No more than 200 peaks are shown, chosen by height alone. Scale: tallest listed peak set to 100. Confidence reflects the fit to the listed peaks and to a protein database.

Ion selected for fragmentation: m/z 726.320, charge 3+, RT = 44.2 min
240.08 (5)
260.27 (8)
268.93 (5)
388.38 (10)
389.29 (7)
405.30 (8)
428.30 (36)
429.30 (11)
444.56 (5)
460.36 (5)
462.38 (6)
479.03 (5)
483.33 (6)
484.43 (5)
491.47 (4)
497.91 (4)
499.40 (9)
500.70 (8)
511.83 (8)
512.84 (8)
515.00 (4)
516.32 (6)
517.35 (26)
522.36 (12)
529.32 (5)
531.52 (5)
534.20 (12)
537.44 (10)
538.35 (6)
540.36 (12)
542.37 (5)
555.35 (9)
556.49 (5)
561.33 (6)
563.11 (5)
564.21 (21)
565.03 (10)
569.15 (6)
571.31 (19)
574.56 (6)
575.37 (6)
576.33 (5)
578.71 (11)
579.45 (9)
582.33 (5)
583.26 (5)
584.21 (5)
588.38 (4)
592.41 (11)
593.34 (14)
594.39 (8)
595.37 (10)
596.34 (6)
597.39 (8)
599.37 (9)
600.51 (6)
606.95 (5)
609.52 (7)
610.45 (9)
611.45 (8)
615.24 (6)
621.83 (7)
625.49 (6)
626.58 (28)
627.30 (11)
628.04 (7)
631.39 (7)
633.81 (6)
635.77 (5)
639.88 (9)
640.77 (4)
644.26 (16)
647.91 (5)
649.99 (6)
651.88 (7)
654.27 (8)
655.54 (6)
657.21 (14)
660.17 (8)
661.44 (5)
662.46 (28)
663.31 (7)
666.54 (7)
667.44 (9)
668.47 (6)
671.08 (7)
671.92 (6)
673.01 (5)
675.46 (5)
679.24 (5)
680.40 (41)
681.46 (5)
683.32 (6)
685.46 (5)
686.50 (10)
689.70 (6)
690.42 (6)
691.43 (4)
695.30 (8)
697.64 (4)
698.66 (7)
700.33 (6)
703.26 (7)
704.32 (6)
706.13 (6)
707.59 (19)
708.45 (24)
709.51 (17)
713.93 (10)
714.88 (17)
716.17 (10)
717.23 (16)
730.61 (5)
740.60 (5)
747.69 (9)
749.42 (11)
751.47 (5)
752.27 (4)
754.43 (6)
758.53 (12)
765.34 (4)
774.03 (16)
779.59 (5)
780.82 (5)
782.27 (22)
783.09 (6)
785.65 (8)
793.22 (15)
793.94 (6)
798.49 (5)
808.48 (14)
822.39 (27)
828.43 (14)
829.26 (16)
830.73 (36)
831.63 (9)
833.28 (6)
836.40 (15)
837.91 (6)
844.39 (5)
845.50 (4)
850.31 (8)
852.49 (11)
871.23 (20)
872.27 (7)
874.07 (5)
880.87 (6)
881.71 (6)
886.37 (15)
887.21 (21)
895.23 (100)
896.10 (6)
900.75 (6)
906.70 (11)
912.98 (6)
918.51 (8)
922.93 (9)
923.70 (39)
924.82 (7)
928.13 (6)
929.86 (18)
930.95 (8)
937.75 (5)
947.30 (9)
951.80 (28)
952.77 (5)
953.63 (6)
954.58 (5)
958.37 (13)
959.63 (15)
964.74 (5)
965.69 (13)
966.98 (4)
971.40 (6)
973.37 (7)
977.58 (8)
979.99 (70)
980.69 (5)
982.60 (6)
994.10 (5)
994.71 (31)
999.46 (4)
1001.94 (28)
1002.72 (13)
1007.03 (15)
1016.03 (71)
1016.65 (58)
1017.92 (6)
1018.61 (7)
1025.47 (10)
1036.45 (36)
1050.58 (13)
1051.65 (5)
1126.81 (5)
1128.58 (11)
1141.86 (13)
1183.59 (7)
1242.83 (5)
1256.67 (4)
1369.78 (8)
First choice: SMWEGASSEAFADQYEQLK [firm]
PTMs: none
Monoisotopic mass: 2175.9419 Da
Matched intensity: 33%
Neutral mass: 2175.938 Da
Order taken from the database: S1-M2, G5-A6, E9-A10
Peak assignments: b16++ at 895.23 | b18++ at 1016.03 | y17++ at 979.99 | y5 at 680.40 | y7 at 923.70 | b10 at 1036.45 | b15++ at 830.73 | y8 at 994.71 | b6 or y5-H2O at 662.46 | y4 at 517.35 | y16++ at 887.21 | y9++ at 571.31 | y12++ at 714.88 | b6-H2O at 644.26 | b8 at 836.40 | b17++ at 959.63 | y6 at 808.48 | y9 at 1141.86 | y13++ at 758.53 | b4 at 534.20 | b11++ at 592.41 | b7 or b14++ at 749.42 | y3 at 388.38 | y4-H2O at 499.40 | b13 at 1369.78 | y8-NH3 at 977.58 | y2 at 260.27 | b3 at 405.30 | b11 at 1183.59 | y7 M+1 at 924.82 | y5 M+1 at 681.46

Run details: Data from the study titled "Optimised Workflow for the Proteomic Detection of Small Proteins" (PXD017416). The sample comes from Bacillus subtilis subsp. subtilis str. 168. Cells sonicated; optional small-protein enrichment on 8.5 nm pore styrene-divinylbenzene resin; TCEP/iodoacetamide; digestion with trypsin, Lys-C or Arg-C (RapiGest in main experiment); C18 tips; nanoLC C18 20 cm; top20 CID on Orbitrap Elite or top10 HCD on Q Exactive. Experimental condition: strain: 168 trp+; material: cells (intracellular proteins); extract: Lys-C digest; method: LTQ Orbitrap Elite, CID. Protease used: trypsin. Acquired with CID fragmentation. Fragment m/z values are accurate only to about 0.5.